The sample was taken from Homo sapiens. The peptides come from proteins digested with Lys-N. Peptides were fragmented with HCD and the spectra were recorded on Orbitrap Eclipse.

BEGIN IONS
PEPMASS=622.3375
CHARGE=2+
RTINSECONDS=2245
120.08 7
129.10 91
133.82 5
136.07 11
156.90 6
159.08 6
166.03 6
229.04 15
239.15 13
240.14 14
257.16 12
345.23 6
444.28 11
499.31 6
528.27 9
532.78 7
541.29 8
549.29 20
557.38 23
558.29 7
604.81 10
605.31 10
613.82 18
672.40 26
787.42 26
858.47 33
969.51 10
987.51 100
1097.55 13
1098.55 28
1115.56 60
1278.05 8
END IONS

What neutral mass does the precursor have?
Subtract 1.00728 from the m/z and multiply the result by 2: 1242.660 Da.

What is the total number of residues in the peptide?
11 residues.

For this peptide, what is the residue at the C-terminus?
Alanine, symbol A.

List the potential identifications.
1. KQEADDIVRVA, 99%

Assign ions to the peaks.
m/z 345.23: y3
m/z 444.28: y4
m/z 557.38: y5
m/z 672.40: y6
m/z 787.42: y7
m/z 858.47: y8
m/z 987.51: y9
m/z 1115.56: y10
m/z 558.29: y10^2
m/z 257.16: b2
m/z 528.27: b9^2
m/z 969.51: y9-H2O
m/z 1097.55: y10-H2O
m/z 1098.55: y10-NH3
m/z 549.29: y10-H2O^2
m/z 239.15: b2-H2O
m/z 240.14: b2-NH3
m/z 613.82: prec-NH3^2

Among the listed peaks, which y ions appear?
y3, y4, y5, y6, y7, y8, y9 and y10.

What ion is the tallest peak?
m/z 987.51 corresponds to y9, i.e. the last 9 residues (EADDIVRVA), charge 1+.